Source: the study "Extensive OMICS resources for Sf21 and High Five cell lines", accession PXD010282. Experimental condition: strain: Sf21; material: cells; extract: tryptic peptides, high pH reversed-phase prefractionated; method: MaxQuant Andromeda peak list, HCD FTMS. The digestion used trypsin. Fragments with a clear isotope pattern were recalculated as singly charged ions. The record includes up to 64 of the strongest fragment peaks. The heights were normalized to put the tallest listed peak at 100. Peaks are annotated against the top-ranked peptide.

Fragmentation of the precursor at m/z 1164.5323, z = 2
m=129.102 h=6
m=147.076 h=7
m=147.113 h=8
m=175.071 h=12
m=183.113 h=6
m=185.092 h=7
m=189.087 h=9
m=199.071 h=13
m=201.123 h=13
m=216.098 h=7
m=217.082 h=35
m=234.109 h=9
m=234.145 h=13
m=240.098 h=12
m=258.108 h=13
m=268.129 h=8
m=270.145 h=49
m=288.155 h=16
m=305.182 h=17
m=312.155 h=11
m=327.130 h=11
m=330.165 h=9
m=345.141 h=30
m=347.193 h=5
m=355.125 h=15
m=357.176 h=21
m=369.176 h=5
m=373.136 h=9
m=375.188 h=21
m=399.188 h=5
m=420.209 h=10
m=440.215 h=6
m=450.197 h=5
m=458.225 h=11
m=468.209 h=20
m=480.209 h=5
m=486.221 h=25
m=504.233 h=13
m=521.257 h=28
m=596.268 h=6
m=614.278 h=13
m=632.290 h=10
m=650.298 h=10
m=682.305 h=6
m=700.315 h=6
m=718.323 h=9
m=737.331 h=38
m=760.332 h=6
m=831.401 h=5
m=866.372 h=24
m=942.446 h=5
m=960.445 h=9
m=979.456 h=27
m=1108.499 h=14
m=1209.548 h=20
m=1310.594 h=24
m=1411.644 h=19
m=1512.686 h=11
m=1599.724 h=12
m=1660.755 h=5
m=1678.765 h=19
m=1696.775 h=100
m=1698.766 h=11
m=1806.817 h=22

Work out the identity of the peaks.
147.113 y1 +K, 234.145 y2 +S, 305.182 y3 +A, 420.209 y4 +D, 521.257 y5 +T, 650.298 y6 +E, 737.331 y7 +S, 866.372 y8 +E, 979.456 y9 +L, 1108.499 y10 +E, 1209.548 y11 +T, 1310.594 y12 +T, 1411.644 y13 +T, 1512.686 y14 +T, 1599.724 y15 +S, 1696.775 y16 +P, 175.071 b2 +SS, 288.155 b3 +L, 375.188 b4 +S, 504.233 b5 +E, 632.290 b6 +Q, 1678.765 b16, 129.102 y1-H2O, 596.268 y11-H2O^2, 1806.817 y17-H2O, 270.145 b3-H2O, 357.176 b4-H2O, 486.221 b5-H2O, 614.278 b6-H2O, 1660.755 b16-H2O, 147.076 a2, 347.193 a4, 183.113 internal SL-H2O, 185.092 internal PS, 189.087 internal ST, 199.071 internal SE-H2O, 201.123 internal SL, 217.082 internal SE, 240.098 internal EQ-H2O, 258.108 internal EQ, 312.155 internal LSE-H2O, 327.130 internal SEQ-H2O, 330.165 internal LSE, 345.141 internal SEQ, 458.225 internal LSEQ

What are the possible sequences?
1. SSLSEQPSTTTTELESETDASK: 99%

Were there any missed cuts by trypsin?
Missed cleavages: none.

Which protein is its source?
SFRICE_015930 (SFRICE_015930, A0A2H1WF64, Spodoptera frugiperda), residues 8 to 29.